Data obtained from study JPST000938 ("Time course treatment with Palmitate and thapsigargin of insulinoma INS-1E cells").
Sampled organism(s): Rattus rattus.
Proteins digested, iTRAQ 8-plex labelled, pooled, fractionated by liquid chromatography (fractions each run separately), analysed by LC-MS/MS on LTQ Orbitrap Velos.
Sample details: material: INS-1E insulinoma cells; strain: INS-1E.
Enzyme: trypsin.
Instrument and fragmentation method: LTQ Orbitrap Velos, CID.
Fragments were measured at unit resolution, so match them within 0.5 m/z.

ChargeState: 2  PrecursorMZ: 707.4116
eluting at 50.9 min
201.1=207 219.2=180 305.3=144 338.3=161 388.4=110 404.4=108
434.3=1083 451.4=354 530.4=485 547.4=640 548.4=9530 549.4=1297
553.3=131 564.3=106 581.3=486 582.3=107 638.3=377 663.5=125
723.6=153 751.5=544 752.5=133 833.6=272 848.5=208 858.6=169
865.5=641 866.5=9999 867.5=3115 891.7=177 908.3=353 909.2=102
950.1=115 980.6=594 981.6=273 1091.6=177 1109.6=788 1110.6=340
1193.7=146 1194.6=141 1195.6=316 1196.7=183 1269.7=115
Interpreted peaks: 866.5 = b5, 548.4 = y2, 867.5 = b5 M+1, 549.4 = y2 M+1, 434.3 = b1, 980.6 = y6, 751.5 = b4, 581.3 = b2, 530.4 = y2-H2O, 638.3 = b3, 451.4 = y1, 981.6 = y6 M+1, 833.6 = y5, 848.5 = b5-H2O, 752.5 = b4 M+1, 663.5 = y3, 582.3 = b2 M+1
Plausible peptides:
1) [iTRAQ8plex]-EFGIDPK[iTRAQ8plex], probability 99%
PTMs: an iTRAQ 8-plex tag on the N-terminus and an iTRAQ 8-plex tag on K7
Formula: C51[13C]14H104N14[15N]2O18
Theoretical neutral mass: 1412.8125 Da
Bond coverage: 6 of 6
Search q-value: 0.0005
From protein: Glucose-6-phosphate isomerase (Gpi, Q6P6V0)
Position in protein: 255-261
Observed mass: 1412.809 Da
Order not shown by the fragments: none